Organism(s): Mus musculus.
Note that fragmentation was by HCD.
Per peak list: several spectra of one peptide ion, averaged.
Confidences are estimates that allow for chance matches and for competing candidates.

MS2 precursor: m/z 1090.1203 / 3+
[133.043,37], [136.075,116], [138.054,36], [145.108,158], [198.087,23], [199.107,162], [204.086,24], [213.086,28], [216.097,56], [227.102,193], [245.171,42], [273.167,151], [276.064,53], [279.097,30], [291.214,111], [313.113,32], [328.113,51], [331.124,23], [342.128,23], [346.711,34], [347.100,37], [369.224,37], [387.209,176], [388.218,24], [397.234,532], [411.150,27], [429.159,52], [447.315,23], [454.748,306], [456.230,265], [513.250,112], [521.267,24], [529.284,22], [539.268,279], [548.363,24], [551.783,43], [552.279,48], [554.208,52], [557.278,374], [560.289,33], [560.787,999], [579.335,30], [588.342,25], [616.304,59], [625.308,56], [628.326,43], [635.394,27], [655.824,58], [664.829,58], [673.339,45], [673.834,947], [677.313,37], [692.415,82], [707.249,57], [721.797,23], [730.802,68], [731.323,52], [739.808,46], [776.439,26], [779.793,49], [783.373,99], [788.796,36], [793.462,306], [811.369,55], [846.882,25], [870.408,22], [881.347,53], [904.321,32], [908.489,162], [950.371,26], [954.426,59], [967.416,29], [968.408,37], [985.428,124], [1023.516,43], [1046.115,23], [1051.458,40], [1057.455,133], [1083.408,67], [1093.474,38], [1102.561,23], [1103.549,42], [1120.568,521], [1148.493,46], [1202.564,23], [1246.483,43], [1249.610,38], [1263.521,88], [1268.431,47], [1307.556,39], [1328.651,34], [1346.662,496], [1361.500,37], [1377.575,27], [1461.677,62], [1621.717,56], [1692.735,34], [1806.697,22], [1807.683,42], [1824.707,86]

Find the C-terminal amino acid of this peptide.
The residue is lysine (K).

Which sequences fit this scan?
(+144.10)-QNS(+79.97)TPESDYDNTAC(+57.02)DPEPDDTGSTRK(+144.10) (0.95); (+144.10)-QNST(+79.97)PESDYDNTAC(+57.02)DPEPDDTGSTRK(+144.10) (0.05)
The doubt is over which residue is modified.

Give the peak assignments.
560.787 [y9²⁺], 673.834 [y11²⁺], 397.234 [y6²⁺], 1120.568 [y9], 1346.662 [y11], 557.278 [b4-H3PO4], 793.462 [y6], 454.748 [y7²⁺], 456.230 [b3-H3PO4], 227.102 [int. PE], 387.209 [b2], 908.489 [y7], 199.107 [int. TP], 145.108 [whole tag], 273.167 [b1], 1057.455 [precursor-H3PO4³⁺], 985.428 [b8-H3PO4], 136.075 [imm Y], 291.214 [y1], 783.373 [b6-H3PO4], 1263.521 [b10-H3PO4], 1824.707 [b15-H3PO4], 692.415 [y5], 1083.408 [b8], 1461.677 [y12], 616.304 [y10-H2O²⁺], 954.426 [y16²⁺], 664.829 [y11-H2O²⁺], 707.249 [int. PESDYD], 1621.717 [y13], 625.308 [y10²⁺], 216.097 [int. NT], 811.369 [y13²⁺], 881.347 [b6], 276.064 [int. C(+57.02)D], 429.159 [int. PESD], 554.208 [b3], 328.113 [int. PDD], 552.279 [y9-NH3²⁺], 1148.493 [b9-H3PO4], 551.783 [y9-H2O²⁺], 1023.516 [y8], 245.171 [a1], 1103.549 [y9-NH3], 1307.556 [y22²⁺], 1249.610 [y10], 1093.474 [y18²⁺], 133.043 [imm C(cam)], 347.100 [int. AC(+57.02)D], 1361.500 [b10], 346.711 [y5²⁺], 1328.651 [y11-H2O], 313.113 [int. DNT-H2O], 279.097 [int. DY], 213.086 [int. DP], 635.394 [y4], 1377.575 [b11-H3PO4], 776.439 [y6-NH3], 950.371 [b7-H2O], 846.882 [y14²⁺], 548.363 [y3], 388.218 [b2 iso1], 331.124 [int. DNT], 1102.561 [y9-H2O], 447.315 [y2], 342.128 [int. DPE], 198.087 [int. NT-H2O], 870.408 [b7-H3PO4]